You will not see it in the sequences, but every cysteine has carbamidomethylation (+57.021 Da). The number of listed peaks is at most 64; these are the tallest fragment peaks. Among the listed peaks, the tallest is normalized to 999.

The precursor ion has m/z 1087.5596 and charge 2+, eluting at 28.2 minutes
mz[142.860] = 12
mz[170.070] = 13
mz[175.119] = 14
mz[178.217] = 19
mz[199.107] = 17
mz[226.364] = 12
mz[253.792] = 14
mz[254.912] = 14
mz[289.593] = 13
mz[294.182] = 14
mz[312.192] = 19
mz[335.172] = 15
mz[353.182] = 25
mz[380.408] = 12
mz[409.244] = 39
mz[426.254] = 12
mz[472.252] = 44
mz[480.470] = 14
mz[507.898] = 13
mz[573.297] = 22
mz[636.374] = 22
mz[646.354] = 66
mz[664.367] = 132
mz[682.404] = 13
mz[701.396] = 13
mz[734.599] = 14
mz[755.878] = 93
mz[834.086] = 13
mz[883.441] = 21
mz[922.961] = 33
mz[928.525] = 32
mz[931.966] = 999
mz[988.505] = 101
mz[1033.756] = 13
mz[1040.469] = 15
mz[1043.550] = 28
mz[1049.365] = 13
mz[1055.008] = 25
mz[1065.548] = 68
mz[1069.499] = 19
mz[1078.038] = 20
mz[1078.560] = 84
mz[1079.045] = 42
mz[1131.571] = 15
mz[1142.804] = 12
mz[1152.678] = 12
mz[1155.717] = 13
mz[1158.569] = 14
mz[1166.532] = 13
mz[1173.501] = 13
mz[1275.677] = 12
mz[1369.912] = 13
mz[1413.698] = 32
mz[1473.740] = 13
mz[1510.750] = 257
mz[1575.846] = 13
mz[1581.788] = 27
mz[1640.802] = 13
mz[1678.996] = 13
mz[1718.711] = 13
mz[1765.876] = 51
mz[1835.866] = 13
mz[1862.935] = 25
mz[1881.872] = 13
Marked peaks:
175.119	y1
472.252	y4
573.297	y5
701.396	y6
928.525	y8
1043.550	y9
1158.569	y10
1413.698	y13
1510.750	y14
755.878	y14++
1581.788	y15
1765.876	y17
883.441	y17++
1862.935	y18
931.966	y18++
988.505	y19++
199.107	b2
312.192	b3
409.244	b4
664.367	b7
1131.571	b12
922.961	y18-H2O++
294.182	b3-H2O
646.354	b7-H2O
636.374	a7
1078.560	precursor-H2O++
1079.045	precursor-NH3++
353.182	int PPSA
Peptide matches: {"TPLPPSAPPSADDNIKTPAER": "99%"}
PTMs: none | Theoretical neutral mass: 2173.1015 Da | Bond coverage: 13 of 20

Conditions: The sample: run type: standard. MS/MS fragmentation: HCD. The sample consists of synthetic peptides.